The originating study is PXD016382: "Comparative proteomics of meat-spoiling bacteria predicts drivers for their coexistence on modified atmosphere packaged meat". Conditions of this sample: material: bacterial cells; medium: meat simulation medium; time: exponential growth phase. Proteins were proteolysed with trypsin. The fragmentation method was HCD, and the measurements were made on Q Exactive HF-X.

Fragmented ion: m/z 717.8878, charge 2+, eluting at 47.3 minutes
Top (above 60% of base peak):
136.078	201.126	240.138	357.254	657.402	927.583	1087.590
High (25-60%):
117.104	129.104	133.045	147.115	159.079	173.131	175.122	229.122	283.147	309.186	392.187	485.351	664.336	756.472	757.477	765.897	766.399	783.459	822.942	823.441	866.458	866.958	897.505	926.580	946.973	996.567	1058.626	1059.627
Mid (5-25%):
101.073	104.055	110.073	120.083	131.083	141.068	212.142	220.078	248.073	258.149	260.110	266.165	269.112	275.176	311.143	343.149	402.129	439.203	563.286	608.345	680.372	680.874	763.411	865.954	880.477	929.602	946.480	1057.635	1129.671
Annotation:
175.122 y1
783.459 y7
897.505 y8
996.567 y9
311.143 b2
439.203 b3
880.477 y8-NH3
283.147 a2
101.073 immonium Q
120.083 immonium F
136.078 immonium Y
Proposed sequence: YFQVNGPLNVQR
Assignment confidence: 90%
Formula: C65H99N19O18; Calculated mass: 1433.7415 Da; Share of listed intensity explained: 16%; Backbone bonds with an ion: 5 of 11; Residues whose order the peaks leave open: Y1-F2, G6-Q11
Probable co-eluting peptide: GTVC(+57.02)SLGDNDAMGLVGDKPLK (3+), giving y1 147.115, b2 159.079, b3 258.149, y3 357.254, y4 485.351, y6 657.402, y7 756.472, y9 926.580